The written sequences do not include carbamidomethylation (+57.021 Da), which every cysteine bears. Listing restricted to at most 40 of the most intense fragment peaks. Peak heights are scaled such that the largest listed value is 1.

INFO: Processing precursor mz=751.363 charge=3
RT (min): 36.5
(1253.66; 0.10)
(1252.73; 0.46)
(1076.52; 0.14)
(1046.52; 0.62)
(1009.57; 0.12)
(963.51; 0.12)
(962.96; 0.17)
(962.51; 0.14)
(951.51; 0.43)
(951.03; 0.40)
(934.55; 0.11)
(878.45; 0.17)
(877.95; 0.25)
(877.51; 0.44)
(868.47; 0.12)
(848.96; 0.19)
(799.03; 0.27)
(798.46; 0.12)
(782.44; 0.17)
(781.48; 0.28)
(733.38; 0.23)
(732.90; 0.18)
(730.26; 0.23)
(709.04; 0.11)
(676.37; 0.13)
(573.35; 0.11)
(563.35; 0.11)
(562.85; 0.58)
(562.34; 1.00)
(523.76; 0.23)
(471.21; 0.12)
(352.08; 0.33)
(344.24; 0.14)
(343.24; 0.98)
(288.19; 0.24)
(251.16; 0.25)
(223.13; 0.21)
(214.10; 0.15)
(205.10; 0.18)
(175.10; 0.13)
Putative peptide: M(ox)GM(ox)FGTMIIDPAIRPMDPAR - confident
PTMs: oxidation on M1 and oxidation on M3
Explained intensity: 43%
Source protein: Copper-containing nitrite reductase (Nmar_1354, A9A2L1)
Protein positions: 157-176
Species: Nitrosopumilus maritimus
Observed mass: 2251.067 Da
Residues whose order the peaks leave open: M1-G2, I9-D10, P11-D17, P18-A19
Identified fragments: y(1) +R = 175.10, y(3) +PA = 343.24, y(10)^2+ = 562.34, y(12)^2+ +ID = 676.37, y(13)^2+ +I = 733.38, y(14)^2+ +M = 798.46, y(15)^2+ +T = 848.96, y(16)^2+ +G = 877.51, y(17)^2+ +F = 951.03, b(2) +M(ox)G = 205.10, b(3) +M(ox) = 352.08, y(9)-NH3 = 1009.57, y(16)-H2O^2+ = 868.47, a(4) = 471.21

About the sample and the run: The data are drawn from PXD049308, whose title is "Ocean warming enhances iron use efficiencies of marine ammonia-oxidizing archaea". The sample was obtained from Nitrosopumilus maritimus SCM1. Peptides were produced with trypsin as the protease. Note that the instrument was Orbitrap Fusion. Expect fragment mass errors of up to 0.5 m/z.